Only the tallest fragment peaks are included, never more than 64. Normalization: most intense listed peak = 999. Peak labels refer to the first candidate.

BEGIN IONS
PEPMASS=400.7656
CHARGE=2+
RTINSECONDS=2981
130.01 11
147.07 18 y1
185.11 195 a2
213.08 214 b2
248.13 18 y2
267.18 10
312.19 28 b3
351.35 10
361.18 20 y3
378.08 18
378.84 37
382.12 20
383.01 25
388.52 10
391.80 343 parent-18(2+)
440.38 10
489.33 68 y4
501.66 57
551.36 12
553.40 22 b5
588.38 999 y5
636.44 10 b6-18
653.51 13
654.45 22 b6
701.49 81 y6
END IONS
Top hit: VLVQITK
Reliability: 99%
Other contenders: nothing close
Modifications: none
Monoisotopic mass: 799.5167 Da
Precursor error: -0.1 ppm
Share of listed intensity explained: 90%
Bond coverage: 6 of 6
Species: Staphylococcus aureus
Neutral mass: 799.517 Da

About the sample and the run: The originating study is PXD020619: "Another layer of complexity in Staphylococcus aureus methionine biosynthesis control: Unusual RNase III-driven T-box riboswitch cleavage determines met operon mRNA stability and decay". Organism(s): Staphylococcus aureus subsp. aureus str. Newman. The study examines how a T-box riboswitch and RNase III/RNase J-mediated RNA decay control the methionine biosynthesis operon metICFE-mdh in Staphylococcus aureus. For proteomics, bacteria grown in chemically defined medium without methionine were given methionine and sampled over time, both for label-free protein quantification and for protein half-life determination by a SILAC-style heavy/light arginine and lysine medium switch. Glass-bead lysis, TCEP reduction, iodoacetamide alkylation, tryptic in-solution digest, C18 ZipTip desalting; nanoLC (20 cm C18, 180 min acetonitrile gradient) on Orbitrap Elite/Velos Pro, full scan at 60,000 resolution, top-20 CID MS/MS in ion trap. The protease used was trypsin. Fragmentation by CID. Fragment m/z values are accurate only to about 0.5.